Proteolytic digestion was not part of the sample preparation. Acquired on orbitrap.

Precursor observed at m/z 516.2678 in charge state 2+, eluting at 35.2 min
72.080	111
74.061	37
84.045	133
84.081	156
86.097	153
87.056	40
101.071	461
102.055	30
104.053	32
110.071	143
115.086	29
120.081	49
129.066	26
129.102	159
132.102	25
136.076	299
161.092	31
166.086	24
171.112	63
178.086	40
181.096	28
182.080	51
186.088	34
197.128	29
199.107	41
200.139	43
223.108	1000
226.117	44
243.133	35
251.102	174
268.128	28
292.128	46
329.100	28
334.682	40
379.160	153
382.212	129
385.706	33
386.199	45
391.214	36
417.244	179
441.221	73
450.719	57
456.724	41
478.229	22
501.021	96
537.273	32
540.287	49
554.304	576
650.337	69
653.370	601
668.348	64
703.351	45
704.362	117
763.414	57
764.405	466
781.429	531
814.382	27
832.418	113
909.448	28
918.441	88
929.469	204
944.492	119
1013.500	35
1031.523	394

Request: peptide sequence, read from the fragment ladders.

The neutral mass of the precursor (m/z 516.2678, 2+) is 1030.521 Da.

y ladder, starting at 19.018 for water plus a proton, read from the C-terminus:
y1 132.102: +113.084 = L/I
y3 417.244: +285.142 = possibly E + R, or V + W (order not shown)
y4 554.304: +137.060 = H
y5 653.370: +99.066 = V
y6 781.429: +128.059 = Q
y7 944.492: +163.063 = Y
Delta (MH+ - last y): 87.04 = S

Take a proton (1.007) as the start and read the b series from the N-terminus:
b2 251.102: +250.095 = possibly C + F, or S + Y (order not shown)
b3 379.160: +128.058 = Q
b4 478.229: +99.069 = V

Sequence with mass gaps: SYQVH[285.142]L. Mass does not tell L from I, so L stands for either.

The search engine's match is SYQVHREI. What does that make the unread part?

285.142 = RE (calculated 285.144)
Its calculated mass is 1030.520 Da, and the precursor gives 1030.521.

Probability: 99%
Assigned peaks:
72.08	imm(V)
84.05	imm(E-H2O)
86.10	imm(L/I)
101.07	imm(Q)
102.06	imm(E)
110.07	imm(H)
132.10	y1
136.08	imm(Y)
223.11	a2
243.13	y2-H2O
251.10	b2
292.13	internal-YQ
379.16	b3
382.21	y6-H2O 2+
386.20	b6 2+
391.21	y6 2+
417.24	y3
450.72	b7 2+
478.23	b4
537.27	y4-NH3
554.30	y4
653.37	y5
763.41	y6-H2O
764.41	y6-NH3
781.43	y6
944.49	y7
1031.52	precursor